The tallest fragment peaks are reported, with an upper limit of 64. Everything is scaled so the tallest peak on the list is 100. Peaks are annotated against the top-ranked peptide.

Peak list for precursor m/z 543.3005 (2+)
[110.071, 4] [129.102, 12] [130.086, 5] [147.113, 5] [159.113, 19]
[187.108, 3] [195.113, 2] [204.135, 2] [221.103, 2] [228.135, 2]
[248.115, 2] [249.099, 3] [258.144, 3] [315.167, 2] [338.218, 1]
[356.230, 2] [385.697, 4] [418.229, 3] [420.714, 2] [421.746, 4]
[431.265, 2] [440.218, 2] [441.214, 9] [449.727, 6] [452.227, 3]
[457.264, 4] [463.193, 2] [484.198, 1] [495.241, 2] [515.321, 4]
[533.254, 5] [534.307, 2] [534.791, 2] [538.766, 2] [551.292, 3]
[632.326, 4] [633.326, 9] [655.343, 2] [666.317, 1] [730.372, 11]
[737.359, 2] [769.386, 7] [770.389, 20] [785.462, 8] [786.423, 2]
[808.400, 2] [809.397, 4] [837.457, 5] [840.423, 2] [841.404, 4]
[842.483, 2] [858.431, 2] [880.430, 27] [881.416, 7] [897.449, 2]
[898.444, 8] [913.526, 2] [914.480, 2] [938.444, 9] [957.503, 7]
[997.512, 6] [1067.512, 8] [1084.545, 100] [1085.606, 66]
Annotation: 147.113 = y1 +K | 204.135 = y2 +G | 431.265 = y4 +QV | 633.326 = y6 +SD | 730.372 = y7 +P | 858.431 = y8 +Q | 957.503 = y9 +V | 356.230 = b3 +KVQ | 655.343 = b6 +PSD | 129.102 = y1-H2O | 130.086 = y1-NH3 | 187.108 = y2-NH3 | 840.423 = y8-H2O | 841.404 = y8-NH3 | 420.714 = y8-H2O 2+ | 338.218 = b3-H2O | 534.791 = precursor-NH3 2+
Best match: KVQPSDQVGK [probable]
Modifications: none
Formula: C46H80N14O16
Monoisotopic mass: 1084.5877 Da
Precursor error: -1.1 ppm
Bonds covered: 7 of 9
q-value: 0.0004
Neutral mass: 1084.586 Da
Stretches of unproven order: S5-D6, Q7-V8

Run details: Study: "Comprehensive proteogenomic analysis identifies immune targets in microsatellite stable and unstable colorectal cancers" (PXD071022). The origin of the sample is Homo sapiens. The peptides were analyzed without enzymatic digestion. These spectra were measured on Orbitrap Ascend.